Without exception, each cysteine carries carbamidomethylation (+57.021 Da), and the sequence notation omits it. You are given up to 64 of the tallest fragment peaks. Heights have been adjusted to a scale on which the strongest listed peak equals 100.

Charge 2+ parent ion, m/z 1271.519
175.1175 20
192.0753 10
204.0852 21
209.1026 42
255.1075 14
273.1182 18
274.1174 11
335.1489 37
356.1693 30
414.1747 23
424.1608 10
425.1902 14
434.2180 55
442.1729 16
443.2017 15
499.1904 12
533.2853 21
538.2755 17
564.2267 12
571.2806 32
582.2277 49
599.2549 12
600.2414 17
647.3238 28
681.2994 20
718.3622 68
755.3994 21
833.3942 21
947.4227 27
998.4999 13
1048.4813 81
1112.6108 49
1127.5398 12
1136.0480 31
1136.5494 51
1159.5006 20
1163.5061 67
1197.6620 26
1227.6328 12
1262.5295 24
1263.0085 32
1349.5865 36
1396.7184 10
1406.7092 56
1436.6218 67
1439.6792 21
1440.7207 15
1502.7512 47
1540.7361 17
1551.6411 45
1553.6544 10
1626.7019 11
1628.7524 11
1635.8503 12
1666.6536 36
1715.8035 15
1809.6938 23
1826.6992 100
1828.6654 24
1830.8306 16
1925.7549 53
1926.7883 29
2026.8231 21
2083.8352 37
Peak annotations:
175.12 → y1 +R
335.15 → y2 +C
434.22 → y3 +V
533.29 → y4 +V
647.32 → y5 +N
718.36 → y6 +A
833.39 → y7 +D
947.42 → y8 +N
1048.48 → y9 +T
1163.51 → y10 +D
1349.59 → y11 +W
1436.62 → y12 +S
1551.64 → y13 +D
1666.65 → y14 +D
1826.70 → y15 +C
1925.75 → y16 +V
2026.82 → y17 +T
2083.84 → y18 +G
273.12 → b3 +QGS
1809.69 → y15-NH3
255.11 → b3-H2O
442.17 → b4-NH3
499.19 → b5-NH3
599.25 → b6-H2O
600.24 → b6-NH3
1263.01 → p-NH3 2+
274.12 → int. SW
Potential peptides:
1) QGSWGTVCDDSWDTNDANVVCR (confident)
Modified residues: only the fixed ones; Chemical formula: C103H152N32O40S2; Calculated monoisotopic mass: 2541.0285 Da; Matched intensity: 53%; Backbone bonds with an ion: 19 of 21; Protein: Scavenger receptor cysteine-rich domain-containing protein DMBT1 (DMBT1, Q9UGM3); Observed mass: 2541.023 Da

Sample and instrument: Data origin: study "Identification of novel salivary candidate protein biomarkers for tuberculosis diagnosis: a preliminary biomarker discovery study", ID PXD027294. This one is from Homo sapiens. Peptides were produced with trypsin as the protease. Precursors were fragmented using HCD; instrument: Q Exactive.